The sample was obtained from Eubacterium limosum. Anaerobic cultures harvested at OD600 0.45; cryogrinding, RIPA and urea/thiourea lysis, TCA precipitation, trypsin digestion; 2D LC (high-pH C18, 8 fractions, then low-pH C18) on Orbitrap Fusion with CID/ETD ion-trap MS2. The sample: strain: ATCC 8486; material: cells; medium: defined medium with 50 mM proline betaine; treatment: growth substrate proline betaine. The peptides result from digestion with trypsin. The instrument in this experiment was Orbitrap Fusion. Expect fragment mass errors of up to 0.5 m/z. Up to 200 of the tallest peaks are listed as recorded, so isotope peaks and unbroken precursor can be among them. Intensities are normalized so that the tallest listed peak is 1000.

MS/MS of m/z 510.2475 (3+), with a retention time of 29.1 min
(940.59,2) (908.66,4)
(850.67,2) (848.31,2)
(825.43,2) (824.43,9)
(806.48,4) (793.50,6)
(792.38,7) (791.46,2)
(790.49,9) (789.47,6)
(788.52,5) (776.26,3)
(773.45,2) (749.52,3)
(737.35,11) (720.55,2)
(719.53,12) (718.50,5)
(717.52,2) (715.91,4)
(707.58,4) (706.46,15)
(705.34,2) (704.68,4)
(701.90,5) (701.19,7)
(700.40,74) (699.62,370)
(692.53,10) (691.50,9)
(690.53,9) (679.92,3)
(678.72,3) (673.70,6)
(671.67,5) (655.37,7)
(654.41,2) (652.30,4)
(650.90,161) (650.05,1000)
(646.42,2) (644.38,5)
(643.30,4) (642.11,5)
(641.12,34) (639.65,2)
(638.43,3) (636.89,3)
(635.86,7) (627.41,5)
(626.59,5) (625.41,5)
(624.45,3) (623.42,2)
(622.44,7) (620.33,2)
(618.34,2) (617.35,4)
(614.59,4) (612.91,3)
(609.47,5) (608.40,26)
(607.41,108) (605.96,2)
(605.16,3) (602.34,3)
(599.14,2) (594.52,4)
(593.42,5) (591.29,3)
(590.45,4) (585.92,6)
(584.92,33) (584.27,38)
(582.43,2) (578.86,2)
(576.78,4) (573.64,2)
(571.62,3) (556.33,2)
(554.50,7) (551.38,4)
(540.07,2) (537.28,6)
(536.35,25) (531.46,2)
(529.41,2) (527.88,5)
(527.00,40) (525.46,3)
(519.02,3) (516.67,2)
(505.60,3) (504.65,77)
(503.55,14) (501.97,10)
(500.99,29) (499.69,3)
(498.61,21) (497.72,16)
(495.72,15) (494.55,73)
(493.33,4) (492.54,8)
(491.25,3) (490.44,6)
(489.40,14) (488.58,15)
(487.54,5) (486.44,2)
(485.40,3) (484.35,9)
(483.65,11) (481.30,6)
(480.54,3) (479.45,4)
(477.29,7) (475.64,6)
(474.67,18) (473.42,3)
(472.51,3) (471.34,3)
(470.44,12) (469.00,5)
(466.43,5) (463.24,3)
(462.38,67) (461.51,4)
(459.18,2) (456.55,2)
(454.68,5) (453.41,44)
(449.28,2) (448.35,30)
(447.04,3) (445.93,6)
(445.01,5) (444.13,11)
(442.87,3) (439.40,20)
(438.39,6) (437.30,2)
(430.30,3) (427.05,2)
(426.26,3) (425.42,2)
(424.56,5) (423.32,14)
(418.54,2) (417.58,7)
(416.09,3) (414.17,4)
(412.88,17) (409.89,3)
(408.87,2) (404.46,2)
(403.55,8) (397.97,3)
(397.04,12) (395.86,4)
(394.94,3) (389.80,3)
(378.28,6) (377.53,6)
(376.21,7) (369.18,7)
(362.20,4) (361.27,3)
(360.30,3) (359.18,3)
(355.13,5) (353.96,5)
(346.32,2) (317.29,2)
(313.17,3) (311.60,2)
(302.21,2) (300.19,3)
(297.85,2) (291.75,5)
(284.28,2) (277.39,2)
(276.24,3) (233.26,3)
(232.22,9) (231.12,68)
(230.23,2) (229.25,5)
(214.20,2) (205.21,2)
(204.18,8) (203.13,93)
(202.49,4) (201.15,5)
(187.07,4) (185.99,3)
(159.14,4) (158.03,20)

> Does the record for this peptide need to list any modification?
No reportable modification.

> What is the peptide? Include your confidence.
#1 MVMDIFHELHEK, 99%

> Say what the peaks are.
527.00 → y8^2+
584.27 → y9^2+
650.05 → y10^2+
699.62 → y11^2+
231.12 → b2
203.13 → a2

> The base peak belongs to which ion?
m/z 650.05 corresponds to y10^2+, i.e. the last 10 residues (MDIFHELHEK), charge 2+.

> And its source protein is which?
ABC transporter ATP-binding protein (B2M23_15265, A0AAC9QVK0), residues 184 to 195; the same sequence is also encoded elsewhere (other genes: 1).

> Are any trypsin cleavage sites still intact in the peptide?
There are none.

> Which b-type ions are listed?
b2.